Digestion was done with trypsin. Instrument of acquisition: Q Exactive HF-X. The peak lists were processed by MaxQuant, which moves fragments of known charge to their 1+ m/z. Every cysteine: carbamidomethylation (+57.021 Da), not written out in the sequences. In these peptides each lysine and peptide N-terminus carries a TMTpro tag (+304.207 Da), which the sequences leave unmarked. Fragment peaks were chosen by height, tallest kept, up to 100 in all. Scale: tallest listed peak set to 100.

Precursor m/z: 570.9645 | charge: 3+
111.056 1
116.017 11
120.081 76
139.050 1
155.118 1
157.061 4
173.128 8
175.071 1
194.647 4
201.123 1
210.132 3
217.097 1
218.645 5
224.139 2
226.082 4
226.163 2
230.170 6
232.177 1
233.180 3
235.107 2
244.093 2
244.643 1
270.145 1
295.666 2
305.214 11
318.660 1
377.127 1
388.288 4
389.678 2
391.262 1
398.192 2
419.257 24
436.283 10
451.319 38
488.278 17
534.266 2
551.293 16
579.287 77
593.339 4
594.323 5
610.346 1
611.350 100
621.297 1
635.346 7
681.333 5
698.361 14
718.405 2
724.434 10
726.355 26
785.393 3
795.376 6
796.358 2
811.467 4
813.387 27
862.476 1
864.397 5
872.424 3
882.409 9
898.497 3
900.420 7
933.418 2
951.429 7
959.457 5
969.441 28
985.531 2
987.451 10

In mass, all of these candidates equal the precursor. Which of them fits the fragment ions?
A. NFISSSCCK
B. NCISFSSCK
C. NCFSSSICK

Which one? C, NCFSSSICK. Matched ions (b and y): 4 for A, 5 for B and 13 for C.

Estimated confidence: 0.99
Assignments:
451.319  y1
226.163  y1^2
611.350  y2
724.434  y3
811.467  y4
898.497  y5
985.531  y6
419.257  b1
579.287  b2
726.355  b3
813.387  b4
900.420  b5
987.451  b6
593.339  y2-18
594.323  y2-17
795.376  b4-18
796.358  b4-17
882.409  b5-18
969.441  b6-18
391.262  a1
551.293  a2
698.361  a3
785.393  a4
872.424  a5
959.457  a6
157.061  int(SS-18)
173.128  int(SI-28)
175.071  int(SS)
201.123  int(SI)
217.097  int(FS-18)
235.107  int(FS)
120.081  immonium F
305.214  cleaved tag